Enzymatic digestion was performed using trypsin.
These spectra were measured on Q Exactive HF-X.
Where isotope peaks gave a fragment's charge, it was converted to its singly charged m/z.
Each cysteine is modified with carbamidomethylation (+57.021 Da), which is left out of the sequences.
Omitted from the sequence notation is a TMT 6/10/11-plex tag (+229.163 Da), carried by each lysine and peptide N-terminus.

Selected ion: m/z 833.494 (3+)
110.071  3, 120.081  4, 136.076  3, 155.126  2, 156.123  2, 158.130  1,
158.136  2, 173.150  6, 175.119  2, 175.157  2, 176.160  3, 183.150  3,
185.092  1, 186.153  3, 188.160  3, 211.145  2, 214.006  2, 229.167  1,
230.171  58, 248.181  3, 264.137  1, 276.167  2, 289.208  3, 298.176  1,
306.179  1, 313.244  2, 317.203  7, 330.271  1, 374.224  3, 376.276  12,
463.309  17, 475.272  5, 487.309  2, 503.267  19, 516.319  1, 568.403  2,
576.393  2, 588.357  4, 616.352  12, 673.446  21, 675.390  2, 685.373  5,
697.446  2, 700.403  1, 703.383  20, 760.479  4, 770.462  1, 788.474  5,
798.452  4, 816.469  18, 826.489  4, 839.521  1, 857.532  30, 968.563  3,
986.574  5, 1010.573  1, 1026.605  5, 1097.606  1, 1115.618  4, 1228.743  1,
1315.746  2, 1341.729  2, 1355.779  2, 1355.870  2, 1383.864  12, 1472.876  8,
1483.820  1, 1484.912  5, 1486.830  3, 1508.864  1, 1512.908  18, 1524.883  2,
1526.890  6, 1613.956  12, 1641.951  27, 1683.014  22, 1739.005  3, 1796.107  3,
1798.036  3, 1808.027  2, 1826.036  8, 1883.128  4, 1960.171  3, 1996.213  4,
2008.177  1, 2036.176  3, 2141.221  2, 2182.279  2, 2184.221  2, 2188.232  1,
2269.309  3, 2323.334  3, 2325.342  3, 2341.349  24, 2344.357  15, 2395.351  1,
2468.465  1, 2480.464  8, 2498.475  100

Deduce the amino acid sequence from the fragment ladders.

Neutral precursor mass: 2497.460 Da, from m/z 833.494 at charge 3+.

In the y series, reading runs from the C-terminus and begins at water plus a proton (19.018):
y1 376.276: +357.258 = K(+229.16)
y2 463.309: +87.033 = S
y3 576.393: +113.084 = L/I
y4 673.446: +97.053 = P
y5 760.479: +87.033 = S
y6 857.532: +97.053 = P
y7 986.574: +129.042 = E
y8 1115.618: +129.044 = E
y9 1472.876: +357.258 = K(+229.16)
y11 1683.014: +210.138 = tentatively L/I + P, order unknown
y12 1796.107: +113.093 = L/I
y13 1883.128: +87.021 = S
y14 1996.213: +113.085 = L/I
y? 2182.279: +186.066 = tentatively W, or A + D, or E + G, order unknown
Last y ion to whole peptide (MH+): 316.19 = S with the terminal +229.16

b series from the N-terminal end, starting value H+ (1.007):
b1 317.203: +316.196 = S with the terminal +229.16
b2 374.224: +57.021 = G
b3 503.267: +129.043 = E
b4 616.352: +113.085 = L/I
b5 703.383: +87.031 = S
b6 816.469: +113.086 = L/I
b8 1026.605: +210.136 = tentatively L/I + P, order unknown
b9 1383.864: +357.259 = K(+229.16)
b10 1512.908: +129.044 = E
b11 1641.951: +129.043 = E
b12 1739.005: +97.054 = P
b13 1826.036: +87.031 = S
b15 2036.176: +210.140 = tentatively L/I + P, order unknown
The whole peptide (MH+ - H2O) lies 444.28 above the last b ion, matching tentatively K(+229.16) + S, order unknown

What the steps support is SGELSL{210.136}KEEPSPLSK; they leave the rest open. L stands for leucine or isoleucine, which have the same mass.

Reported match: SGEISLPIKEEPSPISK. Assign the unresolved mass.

Gap 210.136 -> PI (210.137)
Whole peptide: calculated 2497.461 Da, measured 2497.460.

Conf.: secure
Assignments: int. LP-CO = 183.150, int. PS = 185.092, int. LP = 211.145, cleaved tag = 230.171, a1 = 289.208, int. SLP = 298.176, b1 = 317.203, b2 = 374.224, y1 = 376.276, y2 = 463.309, a3 = 475.272, int. KE = 487.309, b3 = 503.267, int. PIK = 568.403, y3 = 576.393, a4 = 588.357, b4 = 616.352, y4 = 673.446, a5 = 675.390, b5-H2O = 685.373, int. PIKE = 697.446, b5 = 703.383, y5 = 760.479, a6 = 788.474, b6-H2O = 798.452, b6 = 816.469, int. PIKEE = 826.489, y6-H2O = 839.521, y6 = 857.532, y7-H2O = 968.563, y7 = 986.574, b8 = 1026.605, y8-H2O = 1097.606, y8 = 1115.618, a9 = 1355.870, b9 = 1383.864, y9 = 1472.876, a10 = 1484.912, b10 = 1512.908, a11 = 1613.956, b11 = 1641.951, y11 = 1683.014, b12 = 1739.005, y12 = 1796.107, a13 = 1798.036, b13-H2O = 1808.027, b13 = 1826.036, y13 = 1883.128, y14 = 1996.213, a15 = 2008.177, b15 = 2036.176, y16 = 2182.279, precursor = 2498.475